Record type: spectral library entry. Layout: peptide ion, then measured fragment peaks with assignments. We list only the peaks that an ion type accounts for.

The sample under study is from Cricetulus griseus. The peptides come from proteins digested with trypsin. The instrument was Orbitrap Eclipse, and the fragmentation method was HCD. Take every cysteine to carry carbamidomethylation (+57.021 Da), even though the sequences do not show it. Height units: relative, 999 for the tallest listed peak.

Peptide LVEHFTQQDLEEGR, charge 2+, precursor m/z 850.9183
158.093 30 y1-17
175.119 70 y1
185.165 211 a2
213.160 147 b2
232.141 225 y2
239.114 59 int. EH-28
249.099 131 int. EH-18
257.140 61 int. HF-28
267.109 280 int. EH
285.135 150 int. HF
342.203 33 b3
361.184 181 y3
366.178 47 int. VEH
396.168 36 int. EHF-18
414.178 115 int. EHF
451.267 222 a4
479.262 360 b4
490.227 108 y4
598.336 176 a5
603.311 356 y5
626.331 287 b5
671.314 96 y11-18^2
671.814 99 y11-18^2+i
680.319 678 y11^2
709.368 41 b6-18
718.337 171 y6
726.830 37 b12-17^2
727.380 74 b6
735.835 194 y12-18^2
736.336 207 y12-18^2+i
744.841 299 y12^2
794.375 84 y13^2
794.877 104 y13^2+i
829.376 38 y7-17
837.427 31 b7-18
841.911 206 p-18^2
842.410 363 p-17^2
846.397 241 y7
855.437 68 b7
956.446 28 y8-18
957.432 72 y8-17
974.455 271 y8
983.495 49 b8
1057.492 41 y9-18
1058.486 49 y9-17
1075.502 999 y9
1098.523 114 b9
1204.559 40 y10-18
1205.552 65 y10-17
1211.606 39 b10
1222.570 859 y10
1340.649 54 b11
1359.629 181 y11
1469.691 43 b12
1470.683 60 b12+i
1488.672 112 y12
Certainty: 99%

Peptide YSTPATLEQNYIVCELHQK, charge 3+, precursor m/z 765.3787
169.097 103 int. PA
223.108 195 a2
233.092 448 b2-18
251.103 158 b2
252.135 222 int. TPA-18
258.145 109 y2-17
270.145 170 int. TPA
275.172 130 y2
334.140 440 b3-18
412.231 281 y3
457.234 73 y7^2
512.273 106 int. PATLE
525.316 129 y4
595.309 71 y9^2
640.330 82 int. PATLEQ
648.329 254 y16^3
654.358 99 y5
682.012 92 y17^3
682.345 174 y17^3+i
716.360 73 y11^2
772.369 75 y12-17^2
780.879 132 y12^2
814.389 604 y6
837.416 261 y13^2
879.440 73 y14-17^2
887.944 249 y14^2
888.447 308 y14^2+i
913.458 847 y7
923.463 195 y15^2
962.983 118 y16-18^2
963.483 195 y16-17^2
971.990 999 y16^2
1013.506 68 y17-18^2
1022.514 121 y17^2
1026.542 452 y8
1189.603 185 y9
1303.639 207 y10
1431.707 99 y11
1560.752 105 y12
Certainty: 99%

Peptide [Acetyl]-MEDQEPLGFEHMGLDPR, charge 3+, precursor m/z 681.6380
174.059 86 b1
175.119 78 y1
227.067 49 int. ED-18
244.093 49 int. DQ
245.077 57 int. ED
255.146 21 y2-17
258.109 32 int. QE
272.172 999 y2
303.101 49 b2
355.125 74 int. EDQ-18
373.136 72 int. EDQ
418.129 22 b3
502.178 17 int. EDQE
557.305 19 y5
579.773 35 y10^2
675.230 32 b5
684.841 152 y12^2
688.346 23 y6
740.357 30 y13-18^2
749.362 27 y13^2
804.881 28 y14-17^2
825.405 22 y7
870.907 26 y15^2
954.448 21 y8
1158.536 31 y10
1368.672 26 y12
Certainty: 99%

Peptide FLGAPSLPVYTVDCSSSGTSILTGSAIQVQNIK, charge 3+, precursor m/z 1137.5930
215.140 104 int. LT
228.135 103 int. QV
233.165 169 a2
242.150 138 int. IQ
260.197 170 y2
261.160 238 b2
280.166 139 int. PSL-18
298.177 150 int. PSL
318.182 529 b3
361.224 285 a4
374.240 447 y3
389.219 467 b4
461.240 74 int. PVYT
484.288 111 y4-18
485.272 175 y4-17
494.300 112 int. PSLPV
502.299 548 y4
573.305 165 b6
601.368 371 y5
657.361 102 int. PSLPVY
658.395 193 a7
668.377 283 b7-18
675.341 87 int. PVYTVD
686.388 815 b7
712.398 81 y6-17
729.426 462 y6
842.510 610 y7
882.511 170 b9
913.548 267 y8
1000.582 307 y9
1045.573 193 b10
1057.601 978 y10
1141.631 81 y11-17
1146.621 86 b11
1158.649 999 y11
1245.688 104 b12
1271.731 706 y12
1354.683 100 y26-17^2
1384.808 80 y13
1471.847 113 y14
1472.850 156 y14+i
Certainty: 99%

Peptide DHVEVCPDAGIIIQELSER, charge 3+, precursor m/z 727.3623
175.119 270 y1
242.150 86 int. AGI
244.093 168 int. DAG
304.162 87 y2
391.195 283 y3
481.205 116 b4
504.279 248 y4
512.215 110 b9^2
540.726 183 b10^2
580.274 243 b5
633.321 360 y5
740.304 528 b6
744.356 104 y6-17
761.380 789 y6
874.464 989 y7
952.384 117 b8
987.548 922 y8
1023.421 104 b9
1080.442 999 b10
1157.653 174 y10
1193.526 536 b11
1306.610 178 b12
Certainty: 99%